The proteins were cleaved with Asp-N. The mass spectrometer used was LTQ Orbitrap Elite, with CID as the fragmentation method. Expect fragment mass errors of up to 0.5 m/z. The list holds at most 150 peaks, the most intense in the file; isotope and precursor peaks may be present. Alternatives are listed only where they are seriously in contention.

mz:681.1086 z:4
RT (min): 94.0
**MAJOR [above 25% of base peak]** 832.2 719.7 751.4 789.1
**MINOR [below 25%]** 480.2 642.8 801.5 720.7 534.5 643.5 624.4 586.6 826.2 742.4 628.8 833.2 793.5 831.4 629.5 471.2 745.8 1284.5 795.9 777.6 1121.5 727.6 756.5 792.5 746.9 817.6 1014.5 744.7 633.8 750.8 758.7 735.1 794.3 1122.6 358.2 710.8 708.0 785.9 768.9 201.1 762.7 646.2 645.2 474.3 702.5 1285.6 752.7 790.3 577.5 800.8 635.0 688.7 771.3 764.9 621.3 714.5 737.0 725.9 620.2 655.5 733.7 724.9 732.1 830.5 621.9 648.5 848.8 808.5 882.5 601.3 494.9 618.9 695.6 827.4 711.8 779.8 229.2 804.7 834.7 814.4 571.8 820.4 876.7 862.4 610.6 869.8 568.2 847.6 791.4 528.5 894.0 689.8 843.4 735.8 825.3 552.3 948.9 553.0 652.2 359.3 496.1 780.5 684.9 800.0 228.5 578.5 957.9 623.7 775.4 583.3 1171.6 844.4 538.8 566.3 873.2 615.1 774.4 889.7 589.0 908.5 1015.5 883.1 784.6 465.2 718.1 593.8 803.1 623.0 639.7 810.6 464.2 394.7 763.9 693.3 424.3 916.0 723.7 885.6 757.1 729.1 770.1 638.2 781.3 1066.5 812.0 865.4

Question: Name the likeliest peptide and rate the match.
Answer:
1. DLELPRFSYYPVVKPEPLSKQDT (99%)

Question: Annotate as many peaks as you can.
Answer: a2 = 201.1 | b3 = 358.2 | b4 = 471.2 | y13^3+ or b8^2+ = 480.2 | b10^2+ = 642.8 | y13^2+ = 719.7 | y19^3+ = 751.4 | y20^3+ = 789.1 | y21^3+ = 832.2 | y9 = 1014.5 | y9 13C = 1015.5 | b9 = 1121.5 | b9 13C = 1122.6 | b10 = 1284.5 | b10 13C = 1285.6

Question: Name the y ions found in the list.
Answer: y9, y13, y19, y20 and y21.

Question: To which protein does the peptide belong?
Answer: Prolyl 3,4-dihydroxylase ofd1 (ofd1, Q11120), residues 259 to 281.

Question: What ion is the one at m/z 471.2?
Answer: Peak at m/z 471.2, assigned b4: the first 4 residues (DLEL), charge 1+.

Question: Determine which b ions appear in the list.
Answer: b3, b4, b9 and b10.